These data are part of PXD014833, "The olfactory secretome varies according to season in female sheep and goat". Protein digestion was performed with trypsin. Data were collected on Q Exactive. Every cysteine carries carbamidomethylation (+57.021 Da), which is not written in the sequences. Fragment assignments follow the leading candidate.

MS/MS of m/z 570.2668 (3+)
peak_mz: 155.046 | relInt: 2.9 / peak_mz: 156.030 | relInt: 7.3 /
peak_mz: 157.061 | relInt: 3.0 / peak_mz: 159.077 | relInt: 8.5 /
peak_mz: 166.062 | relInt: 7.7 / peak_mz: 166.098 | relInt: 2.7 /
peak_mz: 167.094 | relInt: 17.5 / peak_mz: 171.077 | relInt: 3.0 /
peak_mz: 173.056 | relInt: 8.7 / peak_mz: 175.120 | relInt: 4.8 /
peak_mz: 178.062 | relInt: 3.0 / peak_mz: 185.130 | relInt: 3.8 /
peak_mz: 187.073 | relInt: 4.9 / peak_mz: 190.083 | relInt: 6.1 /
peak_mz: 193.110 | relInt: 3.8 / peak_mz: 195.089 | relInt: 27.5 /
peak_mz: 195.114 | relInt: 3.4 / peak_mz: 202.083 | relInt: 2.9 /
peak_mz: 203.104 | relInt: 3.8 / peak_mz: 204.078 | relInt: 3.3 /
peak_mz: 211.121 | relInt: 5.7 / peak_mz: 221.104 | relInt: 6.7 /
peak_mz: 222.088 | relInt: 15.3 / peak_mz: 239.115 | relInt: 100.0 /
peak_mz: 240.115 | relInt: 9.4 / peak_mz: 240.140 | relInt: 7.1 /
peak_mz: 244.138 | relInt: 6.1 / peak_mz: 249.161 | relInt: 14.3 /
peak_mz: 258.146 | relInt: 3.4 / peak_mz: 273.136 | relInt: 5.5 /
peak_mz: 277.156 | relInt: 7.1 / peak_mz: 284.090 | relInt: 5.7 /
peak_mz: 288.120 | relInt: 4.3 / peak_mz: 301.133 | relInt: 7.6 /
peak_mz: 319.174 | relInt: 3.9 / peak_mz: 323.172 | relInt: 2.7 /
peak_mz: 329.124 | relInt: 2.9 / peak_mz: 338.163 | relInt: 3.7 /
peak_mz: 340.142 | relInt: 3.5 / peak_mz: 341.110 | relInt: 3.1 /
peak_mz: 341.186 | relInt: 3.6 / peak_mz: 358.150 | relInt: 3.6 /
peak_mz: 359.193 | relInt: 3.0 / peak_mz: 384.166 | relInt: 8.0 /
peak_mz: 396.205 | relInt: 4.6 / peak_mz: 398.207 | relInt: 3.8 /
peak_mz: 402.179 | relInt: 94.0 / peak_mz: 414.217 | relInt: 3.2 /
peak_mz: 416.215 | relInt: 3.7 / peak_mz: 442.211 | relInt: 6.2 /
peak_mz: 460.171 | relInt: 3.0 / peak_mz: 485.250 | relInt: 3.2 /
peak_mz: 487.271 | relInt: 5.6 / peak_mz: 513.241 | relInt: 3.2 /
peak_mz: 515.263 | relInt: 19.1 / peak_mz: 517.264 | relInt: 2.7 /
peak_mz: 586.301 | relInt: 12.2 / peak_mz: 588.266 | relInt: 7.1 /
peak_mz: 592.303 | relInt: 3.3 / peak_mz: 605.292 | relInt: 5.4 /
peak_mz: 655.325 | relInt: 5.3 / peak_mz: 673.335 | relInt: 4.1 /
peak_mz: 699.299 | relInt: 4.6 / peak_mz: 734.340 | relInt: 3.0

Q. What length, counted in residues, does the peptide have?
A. It has 16 residues.

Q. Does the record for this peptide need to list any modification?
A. Negative.

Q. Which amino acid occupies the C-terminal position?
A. G = glycine.

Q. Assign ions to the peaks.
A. b2 = 239.12, b3 = 402.18, b4 = 515.26, internal YI-CO = 249.16, b5 = 586.30, y2-NH3 = 173.06, internal AS = 159.08, b3-H2O = 384.17, internal HY = 301.13, y6-NH3 = 588.27, internal YI = 277.16, b2-H2O = 221.10, y2 = 190.08, a2 = 211.12, a4 = 487.27, internal HY-CO = 273.14, y6 = 605.29, b6-H2O = 655.33, internal GE = 187.07, internal TGE = 288.12, b6 = 673.34, internal IA = 185.13, internal EKTG = 416.22, internal TEK-H2O = 341.19, internal EK = 258.15, internal HYIA = 485.25, internal HYI = 414.22, y5-NH3 = 460.17, internal TEK = 359.19, y7 = 734.34, internal SN = 202.08

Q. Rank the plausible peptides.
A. THYIASSNTEKTGENG
Posterior probability: 0.99

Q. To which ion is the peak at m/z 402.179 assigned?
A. That peak, m/z 402.179, is b3: the first 3 residues (THY), charge 1+.